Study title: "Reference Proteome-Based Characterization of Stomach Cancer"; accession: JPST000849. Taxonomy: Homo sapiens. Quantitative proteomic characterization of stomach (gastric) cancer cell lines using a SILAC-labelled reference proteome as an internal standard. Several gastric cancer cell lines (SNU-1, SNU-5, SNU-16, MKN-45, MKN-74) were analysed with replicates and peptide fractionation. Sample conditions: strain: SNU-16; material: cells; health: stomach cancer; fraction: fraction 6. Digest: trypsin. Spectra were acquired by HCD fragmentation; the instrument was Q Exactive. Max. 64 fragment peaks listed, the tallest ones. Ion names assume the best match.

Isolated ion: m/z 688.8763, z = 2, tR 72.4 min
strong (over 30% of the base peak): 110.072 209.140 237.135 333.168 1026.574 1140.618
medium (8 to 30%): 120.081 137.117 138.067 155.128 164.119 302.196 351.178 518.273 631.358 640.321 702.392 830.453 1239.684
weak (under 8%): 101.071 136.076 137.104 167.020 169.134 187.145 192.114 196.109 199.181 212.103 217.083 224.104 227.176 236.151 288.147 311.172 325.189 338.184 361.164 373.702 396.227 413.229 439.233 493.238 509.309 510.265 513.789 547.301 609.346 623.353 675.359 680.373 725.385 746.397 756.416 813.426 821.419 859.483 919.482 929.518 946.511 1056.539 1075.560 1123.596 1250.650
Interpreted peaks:
- 155.13: y1
- 302.20: y2
- 518.27: y4
- 631.36: y5
- 702.39: y6
- 830.45: y7
- 929.52: y8
- 1026.57: y9
- 513.79: y9^2+
- 1140.62: y10
- 1239.68: y11
- 237.14: b2
- 351.18: b3
- 547.30: b5
- 675.36: b6
- 338.18: b6^2+
- 746.40: b7
- 373.70: b7^2+
- 859.48: b8
- 946.51: b9
- 1075.56: b10
- 137.12: y1-18
- 413.23: y3-18
- 813.43: y7-17
- 1123.60: y10-17
- 333.17: b3-18
- 209.14: a2
- 212.10: NP internal
- 217.08: SE internal
- 311.17: VNP internal
- 325.19: PVQ internal
- 396.23: PVQA internal
- 439.23: NPVQ internal
- 509.31: PVQAL internal
- 101.07: immonium Q
- 110.07: immonium H
- 120.08: immonium F
ID: HVNPVQALSEFK[+8.0142] 99%
Calculated mass: 1375.7339 Da; Precursor mass error: +3.0 ppm; From protein: Catenin alpha-1 (CTNNA1, P35221); Organism: Homo sapiens; Measured neutral mass: 1375.738 Da